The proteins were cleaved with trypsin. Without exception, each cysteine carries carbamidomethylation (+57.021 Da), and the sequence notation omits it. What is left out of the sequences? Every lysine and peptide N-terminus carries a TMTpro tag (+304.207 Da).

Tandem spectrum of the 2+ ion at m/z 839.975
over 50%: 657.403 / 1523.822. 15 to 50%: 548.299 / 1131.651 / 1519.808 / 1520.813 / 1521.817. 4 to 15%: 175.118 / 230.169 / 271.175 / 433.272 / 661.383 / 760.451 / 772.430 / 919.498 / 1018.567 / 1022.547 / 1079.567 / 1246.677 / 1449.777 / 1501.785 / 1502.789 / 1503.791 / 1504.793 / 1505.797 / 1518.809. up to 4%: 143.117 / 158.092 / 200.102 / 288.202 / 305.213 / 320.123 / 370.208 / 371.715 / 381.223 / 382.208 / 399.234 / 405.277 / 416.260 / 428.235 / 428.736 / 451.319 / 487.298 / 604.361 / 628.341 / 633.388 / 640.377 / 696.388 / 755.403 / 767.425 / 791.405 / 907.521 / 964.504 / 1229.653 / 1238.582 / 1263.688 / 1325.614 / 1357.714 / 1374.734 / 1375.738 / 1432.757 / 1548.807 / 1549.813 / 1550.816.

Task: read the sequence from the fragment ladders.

For the precursor at m/z 839.975 in charge state 2+, the neutral mass is 1677.935 Da.

y series, reading in from the C-terminus, initial value water plus a proton (19.018):
y1 175.118: +156.100 = R
y2 288.202: +113.084 = L/I
y3 416.260: +128.058 = Q
y4 487.298: +71.038 = A
y6 657.403: +170.105 = perhaps A + V, or G + L/I (order unknown)
y7 772.430: +115.027 = D
y8 919.498: +147.068 = F
y9 1018.567: +99.069 = V
y10 1131.651: +113.084 = L/I
y11 1246.677: +115.026 = D
Last y ion to MH+: 432.27 = Q with the terminal +304.21

b series, read from the N-terminus, starting from a proton (1.007):
b1 433.272: +432.265 = Q with the terminal +304.21
b2 548.299: +115.027 = D
b3 661.383: +113.084 = L/I
b4 760.451: +99.068 = V
b5 907.521: +147.070 = F
b6 1022.547: +115.026 = D
b7 1079.567: +57.020 = G
b9 1263.688: +184.121 = perhaps A + L/I (order unknown)
Subtract the last b ion from the whole peptide (MH+, less water): 397.24 = a stretch that the mass alone does not identify

The complement of y 487.298 lies 113.09 from b 1079.567: L/I

The assignment is QDIVFDGIAQIR, and calculation gives its mass as 1677.937 Da. These steps cannot tell L from I.

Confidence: 99%
Annotated peaks:
  657.403 y6
  1131.651 y10
  548.299 b2
  661.383 b3
  760.451 b4
  1079.567 b7
  1246.677 y11
  175.118 y1
  1018.567 y9
  1022.547 b6
  919.498 y8
  433.272 b1
  772.430 y7
  271.175 y2-NH3
  487.298 y4
  305.213 intact tag
  1229.653 y11-NH3
  370.208 internal GIAQ
  200.102 internal AQ
  640.377 y6-NH3
  1263.688 b9
  158.092 y1-NH3
  288.202 y2
  416.260 y3
  320.123 internal FDG
  755.403 y7-NH3
  907.521 b5
  399.234 y3-NH3
  405.277 a1
  633.388 a3